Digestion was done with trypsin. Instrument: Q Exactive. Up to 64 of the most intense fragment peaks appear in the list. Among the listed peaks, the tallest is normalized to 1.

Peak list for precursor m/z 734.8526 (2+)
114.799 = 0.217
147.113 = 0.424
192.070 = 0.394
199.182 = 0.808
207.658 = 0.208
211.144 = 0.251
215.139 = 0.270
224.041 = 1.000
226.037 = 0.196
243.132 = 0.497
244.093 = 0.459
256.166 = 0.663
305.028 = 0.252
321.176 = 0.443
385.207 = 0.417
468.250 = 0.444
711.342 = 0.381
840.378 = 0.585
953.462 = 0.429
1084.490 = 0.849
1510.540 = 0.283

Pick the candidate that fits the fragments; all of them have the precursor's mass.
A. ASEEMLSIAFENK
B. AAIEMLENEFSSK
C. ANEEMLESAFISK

Option B, AAIEMLENEFSSK.

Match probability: 99%
Marked peaks: y1 = 147.113, EN internal = 244.093, b3 = 256.166, y3 = 321.176, b4 = 385.207, y4 = 468.250, y6 = 711.342, y7 = 840.378, y8 = 953.462, y9 = 1084.490